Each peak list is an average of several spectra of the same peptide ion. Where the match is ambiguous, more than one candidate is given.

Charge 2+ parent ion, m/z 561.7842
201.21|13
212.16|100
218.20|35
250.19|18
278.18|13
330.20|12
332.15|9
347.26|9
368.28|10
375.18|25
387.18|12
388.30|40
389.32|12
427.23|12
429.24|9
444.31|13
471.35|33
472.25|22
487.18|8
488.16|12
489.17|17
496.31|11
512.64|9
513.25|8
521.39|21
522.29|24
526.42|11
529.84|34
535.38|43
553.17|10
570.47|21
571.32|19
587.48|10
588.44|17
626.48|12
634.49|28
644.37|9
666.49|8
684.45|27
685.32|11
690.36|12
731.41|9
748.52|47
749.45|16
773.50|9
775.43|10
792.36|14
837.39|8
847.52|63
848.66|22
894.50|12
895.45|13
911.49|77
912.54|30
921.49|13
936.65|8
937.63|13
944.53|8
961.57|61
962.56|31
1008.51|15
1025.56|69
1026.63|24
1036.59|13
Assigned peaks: 218.20 is y2 +AK | 388.30 is y4 +GL | 535.38 is y5 +M[+15.9949] | 634.49 is y6 +V | 748.52 is y7 +N | 911.49 is y8 +Y | 1025.56 is y9 +N | 212.16 is b2 +PN | 375.18 is b3 +Y | 489.17 is b4 +N | 588.44 is b5 +V | 792.36 is b7 +M[+15.9949]G | 201.21 is y2-NH3 | 731.41 is y7-NH3 | 894.50 is y8-NH3 | 1008.51 is y9-NH3 | 471.35 is b4-H2O | 347.26 is a3 | 389.32 is y4 isotope | 749.45 is y7 isotope | 912.54 is y8 isotope | 1026.63 is y9 isotope
Ranking: {"PNYNVM[+15.9949]GLAK": "99%"}
Chemical formula: C49H79N13O15S
Calculated monoisotopic mass: 1121.5539 Da
Matched intensity: 50%
Bonds covered: 8 of 9
Source protein: Enoyl-[acyl-carrier-protein] reductase [NADH] FabI (fabI, P0AEK4)
Protein's organism: Escherichia coli
Residues the ladder does not order: A9-K10

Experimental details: Organism of origin: Escherichia coli. Fragmentation method: HCD. Fragment m/z values are accurate only to about 0.5.